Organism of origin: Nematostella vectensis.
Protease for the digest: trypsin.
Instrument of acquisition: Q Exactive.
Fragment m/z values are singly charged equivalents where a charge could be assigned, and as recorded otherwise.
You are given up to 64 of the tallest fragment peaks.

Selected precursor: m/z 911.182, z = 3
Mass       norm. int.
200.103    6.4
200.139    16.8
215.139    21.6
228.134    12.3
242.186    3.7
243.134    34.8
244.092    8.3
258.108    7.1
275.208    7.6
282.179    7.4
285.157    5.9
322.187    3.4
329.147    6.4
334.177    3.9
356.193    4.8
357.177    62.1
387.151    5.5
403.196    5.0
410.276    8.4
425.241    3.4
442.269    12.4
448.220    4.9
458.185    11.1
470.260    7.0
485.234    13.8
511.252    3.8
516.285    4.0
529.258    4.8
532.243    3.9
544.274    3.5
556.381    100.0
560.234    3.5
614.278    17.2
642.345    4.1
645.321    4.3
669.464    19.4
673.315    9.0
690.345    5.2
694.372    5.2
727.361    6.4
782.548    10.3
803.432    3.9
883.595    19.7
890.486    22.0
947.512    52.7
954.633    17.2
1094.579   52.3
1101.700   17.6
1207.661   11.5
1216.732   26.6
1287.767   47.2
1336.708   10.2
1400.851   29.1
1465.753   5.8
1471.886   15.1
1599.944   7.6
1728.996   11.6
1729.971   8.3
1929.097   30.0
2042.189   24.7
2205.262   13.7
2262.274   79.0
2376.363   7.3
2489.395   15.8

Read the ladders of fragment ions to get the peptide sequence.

The precursor is at m/z 911.182, its charge is 3+, and its neutral mass is 2730.524 Da.

y series, read from the C-terminus, starting from water plus a proton (19.018):
y2 275.208: +256.190 = a mass that would fit K + K
y 556.381: +281.173 = an unresolved gap
y 669.464: +113.083 = L/I
y 782.548: +113.084 = L/I
y 883.595: +101.047 = T
y 954.633: +71.038 = A
y 1101.700: +147.067 = F
y 1216.732: +115.032 = D
y 1287.767: +71.035 = A
y 1400.851: +113.084 = L/I
y 1471.886: +71.035 = A
y 1599.944: +128.058 = Q
y 1728.996: +129.052 = E
y 1929.097: +200.101 = tentatively L/I + S, or T + V, order unknown
y 2042.189: +113.092 = L/I
y 2205.262: +163.073 = Y
y 2262.274: +57.012 = G
y 2489.395: +227.121 = tentatively A + R, or L/I + N, or Q + V, order unknown
End of the y ladder to MH+: 242.14 = tentatively E + L/I, or K + N, order unknown

From a start of one proton (1.007), the b ions read from the N-terminal end:
b2 243.134: +242.127 = tentatively E + L/I, or K + N, order unknown
b3 357.177: +114.043 = N
b4 470.260: +113.083 = L/I
b6 690.345: +220.085 = tentatively G + Y, order unknown
b7 803.432: +113.087 = L/I

Putting the steps together: [gap 242.127]NLGYL[gap 200.101]EQALADFATLL[gap 281.173][gap 256.190]. This is not a full sequence. I and L are not distinguished.

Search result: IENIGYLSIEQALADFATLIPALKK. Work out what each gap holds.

242.127 Da is IE, whose residues add up to 242.127.
200.101 Da is SI, whose residues add up to 200.116.
281.173 Da is PAL, whose residues add up to 281.174.
256.190 Da is KK, whose residues add up to 256.190.
The whole peptide comes to 2730.521 Da, against 2730.524 measured.

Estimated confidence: 99%
Peak annotations: int QA (200.103) | int NI-CO (200.139) | a2 (215.139) | int NI (228.134) | int LK (242.186) | b2 (243.134) | int EN (244.092) | int EQ (258.108) | y2 (275.208) | int IPA (282.179) | int NIG (285.157) | int EQA (329.147) | int IGY (334.177) | b3 (357.177) | int PALK (410.276) | a4 (442.269) | int NIGY (448.220) | b4 (470.260) | y5 (556.381) | y6 (669.464) | b6-NH3 (673.315) | b6 (690.345) | y7 (782.548) | b7 (803.432) | y8 (883.595) | y9 (954.633) | y10 (1101.700) | y11 (1216.732) | y12 (1287.767) | y13 (1400.851) | y14 (1471.886) | y15 (1599.944) | y16 (1728.996) | y18 (1929.097) | y19 (2042.189) | y20 (2205.262) | y21 (2262.274) | y23 (2489.395)